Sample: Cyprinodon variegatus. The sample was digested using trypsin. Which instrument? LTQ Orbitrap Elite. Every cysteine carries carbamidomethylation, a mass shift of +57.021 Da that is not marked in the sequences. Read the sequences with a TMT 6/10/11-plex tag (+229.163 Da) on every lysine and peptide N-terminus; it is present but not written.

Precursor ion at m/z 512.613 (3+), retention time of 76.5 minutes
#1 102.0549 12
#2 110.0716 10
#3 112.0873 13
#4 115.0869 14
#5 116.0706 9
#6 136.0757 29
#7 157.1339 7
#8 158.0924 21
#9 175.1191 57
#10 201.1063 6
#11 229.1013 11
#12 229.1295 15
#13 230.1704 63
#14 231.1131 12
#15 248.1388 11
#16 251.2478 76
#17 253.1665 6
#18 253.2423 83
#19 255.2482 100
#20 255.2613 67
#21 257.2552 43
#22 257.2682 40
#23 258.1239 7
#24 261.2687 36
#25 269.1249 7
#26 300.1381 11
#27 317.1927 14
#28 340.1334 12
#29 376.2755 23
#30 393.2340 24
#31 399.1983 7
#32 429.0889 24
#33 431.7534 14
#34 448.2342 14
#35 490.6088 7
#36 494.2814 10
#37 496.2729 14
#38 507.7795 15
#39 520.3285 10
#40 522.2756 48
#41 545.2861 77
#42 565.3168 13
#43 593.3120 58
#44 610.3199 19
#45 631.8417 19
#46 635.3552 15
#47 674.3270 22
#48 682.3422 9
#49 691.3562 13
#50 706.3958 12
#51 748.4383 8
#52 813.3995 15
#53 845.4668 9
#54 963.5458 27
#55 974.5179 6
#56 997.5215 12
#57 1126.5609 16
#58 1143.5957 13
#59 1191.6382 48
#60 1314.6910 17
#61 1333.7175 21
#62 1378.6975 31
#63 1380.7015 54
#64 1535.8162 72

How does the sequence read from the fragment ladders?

With m/z 512.613 and charge 3+, the precursor has a neutral mass of 1534.817 Da.

The y ions, taken from the C-terminus, build up from water plus a proton (19.018):
y1 175.1191: +156.1013 = R
y3 317.1927: +142.0736 = tentatively A + A
y4 448.2342: +131.0415 = M
y5 545.2861: +97.0519 = P
y6 674.3270: +129.0409 = E
y? 1143.5957: +469.2687 = a gap, left open
Last y -> MH+ (whole peptide): 392.23 = Y with the terminal +229.16

b series, read from the N-terminus, beginning at a proton (1.007):
b1 393.2340: +392.2267 = Y with the terminal +229.16
b2 522.2756: +129.0416 = E
b3 593.3120: +71.0364 = A
b4 706.3958: +113.0838 = L/I

From b 706.3958, y 674.3270 and the neutral mass: 156.11 = R

Sequence with mass gaps: YEALREPM[142.0736 Da]R. L = Leu or Ile.

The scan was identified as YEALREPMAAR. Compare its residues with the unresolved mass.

- AA: calculated 142.074, observed 142.0736
Peptide mass: 1534.813 Da (calculated).

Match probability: 99%
Peaks accounted for:
mz,ion
102.0549,Imm-E
112.0873,Imm-R-NH3
136.0757,Imm-Y
158.0924,y1-NH3
175.1191,y1
229.1295,y2-NH3
230.1704,tag ion
300.1381,internal-PMA
317.1927,y3
393.2340,b1
431.7534,b5 2+
448.2342,y4
494.2814,a2
496.2729,b6 2+
507.7795,y9 2+
522.2756,b2
545.2861,y5
565.3168,a3
593.3120,b3
610.3199,b8 2+
674.3270,y6
706.3958,b4
813.3995,y7-NH3
845.4668,b5-NH3
974.5179,b6-NH3
997.5215,y9-NH3
1126.5609,y10-NH3
1143.5957,y10
1535.8162,parent